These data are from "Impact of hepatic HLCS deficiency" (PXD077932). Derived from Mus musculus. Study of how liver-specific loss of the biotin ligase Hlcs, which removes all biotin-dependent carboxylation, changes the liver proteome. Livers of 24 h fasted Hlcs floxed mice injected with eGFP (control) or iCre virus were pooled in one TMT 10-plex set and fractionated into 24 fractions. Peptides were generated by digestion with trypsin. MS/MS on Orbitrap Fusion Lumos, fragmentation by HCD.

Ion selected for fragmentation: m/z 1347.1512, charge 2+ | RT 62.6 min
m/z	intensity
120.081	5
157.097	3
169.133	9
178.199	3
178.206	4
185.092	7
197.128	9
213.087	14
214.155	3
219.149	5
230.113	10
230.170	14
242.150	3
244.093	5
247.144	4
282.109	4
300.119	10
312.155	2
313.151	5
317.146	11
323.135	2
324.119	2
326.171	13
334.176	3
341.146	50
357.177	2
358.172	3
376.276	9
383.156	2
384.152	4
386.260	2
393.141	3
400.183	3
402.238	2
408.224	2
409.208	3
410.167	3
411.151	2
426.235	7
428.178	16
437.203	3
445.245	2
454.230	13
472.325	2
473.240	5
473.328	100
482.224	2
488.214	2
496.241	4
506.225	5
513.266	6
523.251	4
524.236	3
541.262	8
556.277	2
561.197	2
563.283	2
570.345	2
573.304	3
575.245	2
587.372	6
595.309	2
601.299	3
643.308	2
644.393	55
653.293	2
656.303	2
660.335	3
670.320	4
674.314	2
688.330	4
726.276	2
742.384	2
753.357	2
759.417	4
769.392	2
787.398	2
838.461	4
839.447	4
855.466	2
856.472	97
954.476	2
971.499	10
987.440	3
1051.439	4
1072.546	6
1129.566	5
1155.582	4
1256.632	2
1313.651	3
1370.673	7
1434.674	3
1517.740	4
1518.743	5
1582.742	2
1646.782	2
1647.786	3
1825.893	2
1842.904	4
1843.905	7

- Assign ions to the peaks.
  376.276,y1
473.328,y2
587.372,y3
644.393,y4
759.417,y5
856.472,y6
971.499,y7
1072.546,y8
1434.674,y12
247.144,b2
334.176,b3
674.314,b6
787.398,b7
570.345,y3-NH3
838.461,y6-H2O
839.447,y6-NH3
954.476,y7-NH3
1155.582,y9-CH4SO
1256.632,y10-CH4SO
1313.651,y11-CH4SO
1370.673,y12-CH4SO
1517.740,y13-CH4SO
1646.782,y14-CH4SO
1842.904,y16-CH4SO
656.303,b6-H2O
769.392,b7-H2O
219.149,a2
157.097,int. SP-CO
169.133,int. PV-CO
185.092,int. SP
197.128,int. PV
213.087,int. PD
214.155,int. QL-CO
242.150,int. QL
244.093,int. DQ
282.109,int. SPD-H2O
300.119,int. SPD
326.171,int. PVE
341.146,int. PDQ
357.177,int. DQL
384.152,int. PDGN
428.178,int. SPDQ
454.230,int. PDQL
473.240,int. PVEF
120.081,Imm-F
230.170,tag ion
1518.743,y13-CH4SO+i
1647.786,y14-CH4SO+i
1843.905,y16-CH4SO+i

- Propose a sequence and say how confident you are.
  FVSPDQLPVEFGGTM(ox)TDPDGNPK(tmt)
Conf.: very high
Also possible: n/a

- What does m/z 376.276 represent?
  What appears at m/z 376.276 is y1, namely the last residue (K), charge 1+.

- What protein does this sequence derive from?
  SEC14-like protein 4 (Sec14l4, Q8R0F9), residues 231 to 253.